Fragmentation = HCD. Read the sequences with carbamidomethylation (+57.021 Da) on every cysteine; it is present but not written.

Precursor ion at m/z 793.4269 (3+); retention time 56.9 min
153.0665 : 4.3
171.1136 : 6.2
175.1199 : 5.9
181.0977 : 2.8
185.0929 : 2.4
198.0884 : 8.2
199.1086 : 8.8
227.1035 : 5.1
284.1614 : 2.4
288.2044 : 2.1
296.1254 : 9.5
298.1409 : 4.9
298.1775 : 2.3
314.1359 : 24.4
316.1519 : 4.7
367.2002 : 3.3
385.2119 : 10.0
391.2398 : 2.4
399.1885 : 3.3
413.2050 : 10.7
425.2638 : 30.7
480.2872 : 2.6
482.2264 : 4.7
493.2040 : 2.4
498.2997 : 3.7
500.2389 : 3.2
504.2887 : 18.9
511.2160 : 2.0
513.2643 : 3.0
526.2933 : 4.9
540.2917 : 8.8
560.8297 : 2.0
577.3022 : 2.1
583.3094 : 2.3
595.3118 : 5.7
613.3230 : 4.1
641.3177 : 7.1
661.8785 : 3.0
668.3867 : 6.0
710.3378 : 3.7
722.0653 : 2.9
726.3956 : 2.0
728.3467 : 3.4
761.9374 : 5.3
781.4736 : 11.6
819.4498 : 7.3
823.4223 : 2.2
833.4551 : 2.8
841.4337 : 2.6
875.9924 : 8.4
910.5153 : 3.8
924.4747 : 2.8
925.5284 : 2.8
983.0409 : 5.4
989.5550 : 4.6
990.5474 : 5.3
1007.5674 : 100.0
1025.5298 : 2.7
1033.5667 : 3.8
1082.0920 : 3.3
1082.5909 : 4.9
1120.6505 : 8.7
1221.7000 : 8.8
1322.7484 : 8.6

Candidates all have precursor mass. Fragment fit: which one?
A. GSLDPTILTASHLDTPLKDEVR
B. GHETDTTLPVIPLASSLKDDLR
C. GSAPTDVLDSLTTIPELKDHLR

C - GSAPTDVLDSLTTIPELKDHLR. Ion matches (b and y): 1 for A, 2 for B and 22 for C.

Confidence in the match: 99%
What each peak is: int(PT-CO) 171.1136; y1+ 175.1199; int(PT-H2O) 181.0977; b3-H2O+ 198.0884; int(PT) 199.1086; int(PE) 227.1035; y2+ 288.2044; int(PTD-H2O) 296.1254; int(TDV-H2O) 298.1409; int(PTD) 314.1359; int(TDV) 316.1519; y6++ 391.2398; int(PTDV) 413.2050; y3+ 425.2638; y8++ 504.2887; b6-H2O+ 511.2160; int(PTDVL) 526.2933; y4+ 540.2917; y9++ 560.8297; int(PELKD) 583.3094; int(PTDVLD) 641.3177; y11++ 661.8785; y5+ 668.3867; y13++ 761.9374; y6+ 781.4736; y14++ 819.4498; y15++ 875.9924; y7+ 910.5153; y16++ 925.5284; y17++ 983.0409; y8-H2O+ 989.5550; y8-NH3+ 990.5474; y8+ 1007.5674; y18++ 1033.5667; y19++ 1082.0920; y19++ isotope 1082.5909; y9+ 1120.6505; y10+ 1221.7000; y11+ 1322.7484